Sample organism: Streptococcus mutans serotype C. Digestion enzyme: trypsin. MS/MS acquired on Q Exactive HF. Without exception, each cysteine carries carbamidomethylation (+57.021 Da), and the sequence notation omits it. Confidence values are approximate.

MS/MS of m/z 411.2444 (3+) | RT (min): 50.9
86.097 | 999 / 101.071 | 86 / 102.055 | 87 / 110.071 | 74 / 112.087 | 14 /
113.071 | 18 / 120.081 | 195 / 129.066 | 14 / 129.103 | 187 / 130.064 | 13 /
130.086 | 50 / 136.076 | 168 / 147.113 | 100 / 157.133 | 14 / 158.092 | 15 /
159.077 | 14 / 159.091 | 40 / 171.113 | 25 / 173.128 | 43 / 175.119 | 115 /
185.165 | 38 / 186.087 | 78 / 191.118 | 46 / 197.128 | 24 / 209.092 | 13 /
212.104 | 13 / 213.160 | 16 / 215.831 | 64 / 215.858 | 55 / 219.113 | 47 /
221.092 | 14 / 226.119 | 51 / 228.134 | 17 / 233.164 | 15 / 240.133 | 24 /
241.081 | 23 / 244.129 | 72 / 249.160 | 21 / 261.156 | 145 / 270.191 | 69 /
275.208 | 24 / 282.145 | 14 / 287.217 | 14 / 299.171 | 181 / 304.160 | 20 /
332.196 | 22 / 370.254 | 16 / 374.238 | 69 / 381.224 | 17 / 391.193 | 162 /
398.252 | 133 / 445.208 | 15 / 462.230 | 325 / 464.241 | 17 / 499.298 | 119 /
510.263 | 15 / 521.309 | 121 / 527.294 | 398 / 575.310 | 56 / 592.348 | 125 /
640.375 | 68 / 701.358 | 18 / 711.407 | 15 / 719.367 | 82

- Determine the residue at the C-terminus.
  K = lysine.

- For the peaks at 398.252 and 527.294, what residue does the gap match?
  The gap amounts to 129.042; the matching residue is glutamate (E) at residue mass 129.043.

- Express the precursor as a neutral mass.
  1230.711 Da, which is the difference m/z − 1.00728 multiplied by 3.

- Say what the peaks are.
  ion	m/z
Imm-L/I	86.10
b4	527.29
Imm-F	120.08
y1-H2O	129.10
y2	261.16
b3	398.25
y5	592.35
y4	521.31
a4	499.30
y1	147.11
Imm-E	102.06
Imm-Q	101.07
y2-NH3	244.13
b2	270.19
y3	374.24
b5	640.38
y5-NH3	575.31
y1-NH3	130.09
internal AF	219.11
b3-NH3^2	191.12
internal LAF	332.20
internal LN	228.13
b3-NH3	381.22
a3	370.25
b4-NH3	510.26
b6	711.41
Imm-R-NH3	112.09

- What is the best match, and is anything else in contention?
  RIQELAFLNK (0.99)
Likely co-fragmented peptide: IGQLVGSLASER, charge 3, m/z 410.57; its peaks: b2 171.11, y1 175.12, b3 299.17, y2 304.16, y3 391.19, y4 462.23, y7 719.37